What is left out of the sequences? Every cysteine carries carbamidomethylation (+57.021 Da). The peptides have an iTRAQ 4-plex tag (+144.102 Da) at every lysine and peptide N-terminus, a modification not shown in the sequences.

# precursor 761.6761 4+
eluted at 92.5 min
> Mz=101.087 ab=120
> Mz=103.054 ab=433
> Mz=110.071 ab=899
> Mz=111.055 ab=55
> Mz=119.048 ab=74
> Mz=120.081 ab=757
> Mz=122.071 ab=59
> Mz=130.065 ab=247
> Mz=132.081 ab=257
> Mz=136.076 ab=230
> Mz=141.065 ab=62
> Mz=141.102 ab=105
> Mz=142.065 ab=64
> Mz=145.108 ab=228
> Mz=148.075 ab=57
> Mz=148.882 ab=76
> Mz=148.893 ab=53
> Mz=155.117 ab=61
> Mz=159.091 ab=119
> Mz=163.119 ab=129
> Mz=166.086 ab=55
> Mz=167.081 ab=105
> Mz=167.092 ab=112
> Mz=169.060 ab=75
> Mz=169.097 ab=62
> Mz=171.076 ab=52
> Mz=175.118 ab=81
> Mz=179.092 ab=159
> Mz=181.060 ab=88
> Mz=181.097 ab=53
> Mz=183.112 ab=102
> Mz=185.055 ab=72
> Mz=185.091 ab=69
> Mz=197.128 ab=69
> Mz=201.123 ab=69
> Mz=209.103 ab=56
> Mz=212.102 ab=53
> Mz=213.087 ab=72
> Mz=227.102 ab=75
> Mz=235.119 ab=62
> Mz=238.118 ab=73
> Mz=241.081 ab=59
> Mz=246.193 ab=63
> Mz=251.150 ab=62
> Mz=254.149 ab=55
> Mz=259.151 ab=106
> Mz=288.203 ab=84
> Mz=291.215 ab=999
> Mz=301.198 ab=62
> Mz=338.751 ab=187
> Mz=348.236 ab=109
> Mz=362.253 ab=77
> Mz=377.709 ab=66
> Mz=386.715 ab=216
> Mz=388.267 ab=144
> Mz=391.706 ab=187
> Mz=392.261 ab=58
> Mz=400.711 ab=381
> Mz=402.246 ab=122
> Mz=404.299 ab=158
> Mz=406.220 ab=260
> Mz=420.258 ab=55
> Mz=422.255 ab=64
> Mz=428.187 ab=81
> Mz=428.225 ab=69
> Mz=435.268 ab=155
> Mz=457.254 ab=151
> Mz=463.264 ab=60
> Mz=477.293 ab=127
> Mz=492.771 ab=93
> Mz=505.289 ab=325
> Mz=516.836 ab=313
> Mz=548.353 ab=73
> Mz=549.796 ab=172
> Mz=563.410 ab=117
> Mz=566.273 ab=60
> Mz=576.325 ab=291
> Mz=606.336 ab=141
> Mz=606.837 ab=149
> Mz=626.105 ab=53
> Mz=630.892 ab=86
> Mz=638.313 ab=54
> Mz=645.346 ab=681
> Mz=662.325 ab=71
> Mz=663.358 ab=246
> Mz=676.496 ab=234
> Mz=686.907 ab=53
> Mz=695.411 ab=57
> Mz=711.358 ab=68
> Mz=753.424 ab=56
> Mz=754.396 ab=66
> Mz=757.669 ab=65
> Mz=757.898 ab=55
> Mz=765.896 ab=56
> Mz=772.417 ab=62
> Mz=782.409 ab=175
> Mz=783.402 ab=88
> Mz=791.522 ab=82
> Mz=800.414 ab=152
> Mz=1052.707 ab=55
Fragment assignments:
  291.215 y1 +K
  563.410 y2 +K
  676.496 y3 +L
  338.751 y3++
  791.522 y4 +D
  516.836 y6++ +IQ
  630.892 y8++ +LD
  695.411 y9++ +E
  259.151 b1 +N
  406.220 b2 +F
  505.289 b3 +V
  576.325 b4 +A
  663.358 b5 +S
  800.414 b6 +H
  400.711 b6++
  457.254 b7++ +I
  492.771 b8++ +A
  549.796 b9++ +N
  606.336 b10++ +I
  645.346 b5-H2O
  782.409 b6-H2O
  391.706 b6-H2O++
  477.293 a3
  772.417 a6
  251.150 internal HI
  110.071 H immonium
  120.081 F immonium
  145.108 whole tag
  606.837 b10++ iso1
Interpretation: NFVASHIANILNSEELDIQDLKK
Match probability: 99%
Other candidates: none found
Theoretical neutral mass: 3042.6715 Da
Mass error: +1.2 ppm
Share of listed intensity explained: 55%
Cleavages seen: 17 of 22
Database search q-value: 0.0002
Measured neutral mass: 3042.675 Da
Order not fixed by the main ion series: L11-E14, L16-D17, I18-Q19

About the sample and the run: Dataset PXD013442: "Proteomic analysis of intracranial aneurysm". Biological source: Homo sapiens. Conditions of this sample: material: brain vessel tissue; groups in itraq mix: control and three intracranial aneurysm subgroups (pooled). Digestion was done with trypsin. Note that the data were acquired on LTQ Orbitrap with HCD fragmentation.